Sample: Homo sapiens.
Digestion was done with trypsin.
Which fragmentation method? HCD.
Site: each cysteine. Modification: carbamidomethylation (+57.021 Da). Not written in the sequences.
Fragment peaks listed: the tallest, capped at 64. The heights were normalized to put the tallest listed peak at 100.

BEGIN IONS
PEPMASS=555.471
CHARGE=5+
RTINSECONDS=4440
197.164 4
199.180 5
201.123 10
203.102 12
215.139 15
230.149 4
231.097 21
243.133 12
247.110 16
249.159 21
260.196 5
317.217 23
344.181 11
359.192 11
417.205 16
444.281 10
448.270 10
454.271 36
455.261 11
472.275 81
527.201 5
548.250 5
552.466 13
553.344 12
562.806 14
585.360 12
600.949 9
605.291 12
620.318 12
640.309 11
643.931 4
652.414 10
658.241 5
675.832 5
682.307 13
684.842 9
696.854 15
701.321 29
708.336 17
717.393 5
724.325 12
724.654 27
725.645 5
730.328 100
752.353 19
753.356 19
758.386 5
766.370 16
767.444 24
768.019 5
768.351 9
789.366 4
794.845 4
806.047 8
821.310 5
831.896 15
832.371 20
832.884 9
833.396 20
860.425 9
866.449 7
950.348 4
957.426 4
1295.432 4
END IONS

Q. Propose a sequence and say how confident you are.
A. KTEIISGMNHMYEDNDKDVVHGLK
How sure: confident
Could also be: none found

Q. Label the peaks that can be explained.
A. 730.328 [y19+++] | 472.275 [b4] | 454.271 [y4] | 701.321 [y18+++] | 767.444 [y7] | 317.217 [y3] | 231.097 [internal TE] | 766.370 [y13++] | 831.896 [y14++] | 215.139 [internal EI-CO] | 562.806 [y10++] | 682.307 [y17+++] | 243.133 [internal EI] | 585.360 [b5] | 203.102 [internal TE-CO] | 553.344 [y5] | 620.318 [y11++] | 359.192 [b3] | 344.181 [internal TEI] | 444.281 [a4] | 201.123 [internal IS] | 652.414 [y6] | 448.270 [y8++] | 684.842 [y12++] | 768.351 [y20+++ M+1] | 675.832 [y12-H2O++] | 260.196 [y2] | 768.019 [y20+++] | 230.149 [b2]

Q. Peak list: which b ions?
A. b2, b3, b4 and b5.

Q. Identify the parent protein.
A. Shugoshin 2 (SGO2, Q562F6), residues 619 to 642.